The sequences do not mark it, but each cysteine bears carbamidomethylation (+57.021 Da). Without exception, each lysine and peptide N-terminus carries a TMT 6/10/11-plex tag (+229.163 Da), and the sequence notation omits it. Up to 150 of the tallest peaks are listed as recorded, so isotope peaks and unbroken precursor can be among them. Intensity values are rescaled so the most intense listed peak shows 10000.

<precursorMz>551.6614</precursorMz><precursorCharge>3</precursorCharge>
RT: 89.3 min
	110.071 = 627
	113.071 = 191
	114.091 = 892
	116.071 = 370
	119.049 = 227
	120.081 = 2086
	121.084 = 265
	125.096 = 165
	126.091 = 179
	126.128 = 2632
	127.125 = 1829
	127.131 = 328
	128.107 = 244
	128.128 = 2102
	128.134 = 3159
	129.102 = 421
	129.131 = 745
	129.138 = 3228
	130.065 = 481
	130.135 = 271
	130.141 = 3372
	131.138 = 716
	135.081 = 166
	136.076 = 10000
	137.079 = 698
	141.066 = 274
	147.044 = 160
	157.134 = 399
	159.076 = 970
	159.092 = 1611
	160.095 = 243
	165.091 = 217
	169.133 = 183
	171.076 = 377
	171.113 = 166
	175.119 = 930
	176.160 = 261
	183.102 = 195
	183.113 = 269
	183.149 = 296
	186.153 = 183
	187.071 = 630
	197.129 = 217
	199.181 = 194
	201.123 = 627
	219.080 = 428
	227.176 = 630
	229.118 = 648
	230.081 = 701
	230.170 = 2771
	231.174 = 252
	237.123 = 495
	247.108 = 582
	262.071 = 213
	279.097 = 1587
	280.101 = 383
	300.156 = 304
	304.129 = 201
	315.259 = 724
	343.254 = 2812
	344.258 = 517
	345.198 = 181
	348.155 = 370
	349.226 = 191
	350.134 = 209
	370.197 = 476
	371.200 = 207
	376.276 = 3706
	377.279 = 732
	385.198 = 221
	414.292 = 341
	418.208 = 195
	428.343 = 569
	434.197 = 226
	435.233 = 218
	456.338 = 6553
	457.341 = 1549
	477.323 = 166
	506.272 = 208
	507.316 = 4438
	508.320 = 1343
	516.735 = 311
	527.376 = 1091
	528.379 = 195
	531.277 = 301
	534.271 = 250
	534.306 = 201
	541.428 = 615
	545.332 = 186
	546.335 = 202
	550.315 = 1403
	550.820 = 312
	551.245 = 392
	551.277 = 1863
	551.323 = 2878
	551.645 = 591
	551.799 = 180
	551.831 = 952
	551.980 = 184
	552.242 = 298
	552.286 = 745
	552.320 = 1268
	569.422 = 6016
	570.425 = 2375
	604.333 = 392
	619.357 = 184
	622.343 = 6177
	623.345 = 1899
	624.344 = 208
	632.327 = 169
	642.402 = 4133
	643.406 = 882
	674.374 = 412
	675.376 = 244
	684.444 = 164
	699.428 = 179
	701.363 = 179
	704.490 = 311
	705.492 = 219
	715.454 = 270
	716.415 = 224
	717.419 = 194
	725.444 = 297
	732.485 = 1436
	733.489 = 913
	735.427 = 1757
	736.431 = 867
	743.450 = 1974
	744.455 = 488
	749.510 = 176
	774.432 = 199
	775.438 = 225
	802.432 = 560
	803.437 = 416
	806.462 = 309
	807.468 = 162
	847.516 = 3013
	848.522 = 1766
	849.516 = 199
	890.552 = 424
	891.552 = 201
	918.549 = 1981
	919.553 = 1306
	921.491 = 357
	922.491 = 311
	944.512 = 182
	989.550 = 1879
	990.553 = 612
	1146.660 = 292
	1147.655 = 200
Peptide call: LLLYN[Deamidated]ALDMK
Confidence: firm
Modified residues: deamidation on N5
Precursor error: -0.1 ppm
Matched intensity: 68%
Bond coverage: 9 of 9
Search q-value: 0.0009
Measured neutral mass: 1651.962 Da
Matched peaks: 376.276 (y1), 507.316 (y2), 622.343 (y3), 735.427 (y4), 806.462 (y5), 921.491 (y6), 343.254 (b1), 456.338 (b2), 569.422 (b3), 732.485 (b4), 847.516 (b5), 918.549 (b6), 1146.660 (b8), 604.333 (y3-H2O), 717.419 (y4-H2O), 534.271 (y7-NH3++), 315.259 (a1), 428.343 (a2), 541.428 (a3), 704.490 (a4), 890.552 (a6), 159.076 (internal N[Deamidated]A-CO), 187.071 (internal N[Deamidated]A), 199.181 (internal LL-CO), 201.123 (internal LD-CO), 227.176 (internal LL), 229.118 (internal LD), 279.097 (internal YN[Deamidated]), 300.156 (internal N[Deamidated]AL), 350.134 (internal YN[Deamidated]A), 136.076 (imm(Y)), 230.170 (whole tag), 126.128 (reporter ion), 127.125 (reporter ion), 127.131 (reporter ion), 128.128 (reporter ion), 128.134 (reporter ion), 129.131 (reporter ion), 129.138 (reporter ion), 130.135 (reporter ion), 130.141 (reporter ion), 131.138 (reporter ion), 137.079 (imm(Y) isotope), 231.174 (whole tag isotope), 280.101 (internal YN[Deamidated] isotope), 344.258 (b1 isotope), 377.279 (y1 isotope), 457.341 (b2 isotope), 508.320 (y2 isotope), 570.425 (b3 isotope), 623.345 (y3 isotope), 624.344 (y3 2nd isotope), 705.492 (a4 isotope), 733.489 (b4 isotope), 736.431 (y4 isotope), 807.468 (y5 isotope), 848.522 (b5 isotope), 849.516 (b5 2nd isotope), 891.552 (a6 isotope), 919.553 (b6 isotope), 922.491 (y6 isotope), 1147.655 (b8 isotope)

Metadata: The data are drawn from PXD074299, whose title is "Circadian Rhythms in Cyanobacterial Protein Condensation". Sampled organism(s): Synechococcus elongatus PCC 7942 = FACHB-805. Digested with trypsin. These are HCD spectra acquired on Orbitrap Fusion Lumos.